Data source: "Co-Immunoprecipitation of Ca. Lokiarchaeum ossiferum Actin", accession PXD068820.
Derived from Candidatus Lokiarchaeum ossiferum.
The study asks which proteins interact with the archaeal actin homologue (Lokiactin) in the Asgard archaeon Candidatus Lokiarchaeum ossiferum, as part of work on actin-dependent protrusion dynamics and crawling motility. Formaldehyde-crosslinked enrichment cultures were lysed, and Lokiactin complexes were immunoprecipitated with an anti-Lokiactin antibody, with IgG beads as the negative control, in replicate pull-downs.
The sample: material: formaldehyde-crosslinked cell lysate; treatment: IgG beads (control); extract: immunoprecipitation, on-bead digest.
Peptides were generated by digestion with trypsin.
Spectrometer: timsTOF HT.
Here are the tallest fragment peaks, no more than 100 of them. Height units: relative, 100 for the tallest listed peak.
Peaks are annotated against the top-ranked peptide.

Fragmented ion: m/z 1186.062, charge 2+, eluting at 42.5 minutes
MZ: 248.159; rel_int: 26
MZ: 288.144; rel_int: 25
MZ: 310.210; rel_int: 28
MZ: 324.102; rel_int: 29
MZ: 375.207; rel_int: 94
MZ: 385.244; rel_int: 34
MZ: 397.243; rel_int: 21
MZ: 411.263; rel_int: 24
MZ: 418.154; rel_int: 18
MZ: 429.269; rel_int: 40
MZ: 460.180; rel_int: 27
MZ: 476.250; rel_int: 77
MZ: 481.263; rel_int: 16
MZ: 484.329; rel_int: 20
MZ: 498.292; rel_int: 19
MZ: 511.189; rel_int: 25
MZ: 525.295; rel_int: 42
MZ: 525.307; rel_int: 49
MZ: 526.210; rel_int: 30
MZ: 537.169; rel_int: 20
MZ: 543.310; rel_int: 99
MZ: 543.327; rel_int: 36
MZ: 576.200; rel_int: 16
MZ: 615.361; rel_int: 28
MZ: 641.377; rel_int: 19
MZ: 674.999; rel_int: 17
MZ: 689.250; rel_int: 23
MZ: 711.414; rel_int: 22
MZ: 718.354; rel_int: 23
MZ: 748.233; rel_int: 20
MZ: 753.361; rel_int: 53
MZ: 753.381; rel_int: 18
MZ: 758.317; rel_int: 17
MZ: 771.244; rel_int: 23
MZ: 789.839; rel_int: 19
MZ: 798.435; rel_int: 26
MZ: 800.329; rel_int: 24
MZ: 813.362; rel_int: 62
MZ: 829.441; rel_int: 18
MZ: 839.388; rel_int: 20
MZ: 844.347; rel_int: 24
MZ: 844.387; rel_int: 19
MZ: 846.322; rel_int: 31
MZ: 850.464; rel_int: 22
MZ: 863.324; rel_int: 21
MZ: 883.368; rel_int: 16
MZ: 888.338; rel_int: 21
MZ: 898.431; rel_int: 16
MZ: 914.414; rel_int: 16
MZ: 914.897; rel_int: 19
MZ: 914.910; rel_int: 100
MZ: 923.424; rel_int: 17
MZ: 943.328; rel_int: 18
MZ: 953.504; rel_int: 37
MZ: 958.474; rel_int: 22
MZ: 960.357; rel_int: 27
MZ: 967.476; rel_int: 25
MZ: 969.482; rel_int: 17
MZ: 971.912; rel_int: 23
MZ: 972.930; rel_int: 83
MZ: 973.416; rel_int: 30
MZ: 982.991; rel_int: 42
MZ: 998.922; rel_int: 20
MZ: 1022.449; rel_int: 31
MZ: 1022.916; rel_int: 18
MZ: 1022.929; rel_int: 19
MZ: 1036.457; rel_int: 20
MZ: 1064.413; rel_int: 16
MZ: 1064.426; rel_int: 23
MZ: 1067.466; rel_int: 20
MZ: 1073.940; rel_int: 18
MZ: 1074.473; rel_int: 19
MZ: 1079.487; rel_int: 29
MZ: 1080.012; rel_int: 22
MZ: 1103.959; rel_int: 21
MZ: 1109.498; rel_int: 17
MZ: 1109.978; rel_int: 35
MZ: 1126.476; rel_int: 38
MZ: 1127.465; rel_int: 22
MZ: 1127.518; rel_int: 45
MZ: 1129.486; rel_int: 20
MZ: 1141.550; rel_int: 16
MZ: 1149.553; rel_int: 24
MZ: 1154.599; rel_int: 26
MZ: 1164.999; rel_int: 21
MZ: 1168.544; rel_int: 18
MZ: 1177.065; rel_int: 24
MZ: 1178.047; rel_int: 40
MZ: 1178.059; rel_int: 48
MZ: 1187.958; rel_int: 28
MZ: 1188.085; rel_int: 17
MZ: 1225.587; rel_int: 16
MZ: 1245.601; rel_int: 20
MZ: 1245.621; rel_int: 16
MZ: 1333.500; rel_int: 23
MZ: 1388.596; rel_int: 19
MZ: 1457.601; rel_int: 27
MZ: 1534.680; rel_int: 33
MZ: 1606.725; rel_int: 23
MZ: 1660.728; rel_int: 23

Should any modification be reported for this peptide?
Yep: carbamidomethylation on C9 and carbamidomethylation on C13.

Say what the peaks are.
b3-H2O at 310.210 | y3 at 375.207 | b4-H2O at 411.263 | b4 at 429.269 | y4 at 476.250 | b5-H2O at 525.307 | b5 at 543.310 | b7 at 711.414 | y7 at 753.361 | b8 at 798.435 | y18++ at 914.910 | b9 at 958.474 | y19++ at 971.912 | y20++ at 1022.449 | prec-H2O++ at 1177.065 | y12 at 1225.587 | b12 at 1245.621 | b13-NH3 at 1388.596 | y16 at 1660.728

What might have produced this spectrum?
TIITNPASC(+57.02)STVC(+57.02)GGVGGYTPMK
Conf.: 99%
Runners-up: none in contention

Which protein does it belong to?
Pyruvate synthase subunit PorB (NEF87_002288, A0ABY6HR71), residues 41 to 63.

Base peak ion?
m/z 914.910 = y18++; the last 18 residues (PASCSTVCGGVGGYTPMK), charge 2+.

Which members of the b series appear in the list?
b4, b5, b7, b8, b9 and b12.

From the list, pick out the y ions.
y3, y4, y7, y12, y16, y18, y19 and y20.